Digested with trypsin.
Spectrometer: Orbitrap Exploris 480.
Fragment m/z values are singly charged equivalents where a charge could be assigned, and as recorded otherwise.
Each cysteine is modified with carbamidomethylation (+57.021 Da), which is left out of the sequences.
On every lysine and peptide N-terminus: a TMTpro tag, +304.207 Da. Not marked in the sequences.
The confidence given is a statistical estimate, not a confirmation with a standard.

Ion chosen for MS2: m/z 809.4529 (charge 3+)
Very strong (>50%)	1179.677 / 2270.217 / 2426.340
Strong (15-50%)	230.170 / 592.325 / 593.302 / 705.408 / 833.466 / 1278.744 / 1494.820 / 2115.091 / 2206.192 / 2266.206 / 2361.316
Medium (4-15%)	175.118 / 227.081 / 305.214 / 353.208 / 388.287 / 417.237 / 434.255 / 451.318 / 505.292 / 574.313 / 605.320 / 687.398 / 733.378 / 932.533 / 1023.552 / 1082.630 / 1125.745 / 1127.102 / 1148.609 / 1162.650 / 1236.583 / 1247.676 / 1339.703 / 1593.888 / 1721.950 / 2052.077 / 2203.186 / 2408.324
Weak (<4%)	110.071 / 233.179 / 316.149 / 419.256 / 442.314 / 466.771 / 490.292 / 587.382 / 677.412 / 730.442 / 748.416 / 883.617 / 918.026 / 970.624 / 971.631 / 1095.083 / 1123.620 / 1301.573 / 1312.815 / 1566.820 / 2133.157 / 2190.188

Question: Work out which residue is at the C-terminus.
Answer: Arginine, symbol R.

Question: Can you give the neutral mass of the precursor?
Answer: 2425.337 Da, from (m/z − 1.00728) × 3.

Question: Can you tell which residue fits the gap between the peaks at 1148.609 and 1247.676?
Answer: Peak-to-peak difference 99.067; matches valine (V), residue mass 99.068.

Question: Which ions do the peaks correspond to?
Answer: y(1)+ 175.118, y(5)+ 593.302, y(7)+ 1082.630, y(8)+ 1179.677, y(9)+ 1278.744, y(11)+ 1494.820, y(12)+ 1593.888, y(13)+ 1721.950, y(14)++ 918.026, b(1)+ 434.255, b(2)+ 505.292, b(3)+ 592.325, b(4)+ 705.408, b(5)+ 833.466, b(6)+ 932.533, b(8)+ 1148.609, b(9)+ 1247.676, y(8)-NH3+ 1162.650, b(3)-H2O+ 574.313, b(4)-H2O+ 687.398, a(4)+ 677.412, parent+ 2426.340, internal-VSE 316.149, internal-PGK 587.382, cleaved tag 305.214

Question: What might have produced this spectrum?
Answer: {"EASIQVSEVPGKPGTYR": "99%"}